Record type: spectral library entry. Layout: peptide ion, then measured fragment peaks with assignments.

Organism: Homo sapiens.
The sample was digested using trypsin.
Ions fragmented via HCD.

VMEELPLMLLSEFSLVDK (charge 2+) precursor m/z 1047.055
101.072 9
102.056 4 imm E
104.054 10 imm M
110.072 11
119.050 9
120.082 24 imm F
126.056 8
129.103 15 y1-18
130.087 11 y1-17
136.076 14
138.056 9
141.102 4
147.114 17 y1
155.082 4
155.119 13
167.083 7
169.135 7
173.130 4 LS-28 internal
175.120 11
183.114 7 LS-18 internal
183.151 19 LP-28 internal
185.093 8
185.166 4 LV-28 internal
187.145 4
197.129 7
199.109 4
199.182 4
200.104 4
200.141 8
201.125 14 LS internal
203.123 31 a2
204.088 8
211.146 22 LP internal
213.089 4
213.162 3 LV internal
215.141 12 EL-28 internal
226.119 4
228.136 13
229.120 8
231.099 5 EE-28 internal
231.117 33 b2
241.084 4 EE-18 internal
242.151 3
243.136 13 EL internal
258.146 4
259.094 29 EE internal
261.092 21 ME internal
262.142 10 y2
268.167 7
294.186 4
299.179 4
342.193 10
354.170 9 EEL-18 internal
357.252 8
360.159 25 b3
361.208 4 y3
372.178 26 EEL internal
390.135 30 MEE internal
428.226 3
455.272 9 LPLM internal
461.211 7 a4
471.249 8
475.228 4
489.203 37 b4
503.219 26 MEEL internal
543.282 4
557.267 10
561.326 8 y5
568.354 8 PLMLL internal
574.294 14 a5
587.351 3
602.284 10 b5
645.325 3
671.337 4
708.391 12 y6
746.407 10 y13^2+
837.439 8 y7
868.455 3
873.476 12
900.960 3
924.470 23 y8
931.493 3
943.480 4 b8
973.533 8
982.396 17
983.559 4
986.552 4
1000.517 4
1037.566 20 y9
1038.549 11 parent-17^2+
1150.651 20 y10
1268.615 3
1281.679 15 y11
1394.741 10 y12
1474.777 3 y13-17
1491.820 100 y13
1503.762 4
1604.891 8 y14
1605.918 6
1800.901 14
How sure: 0.99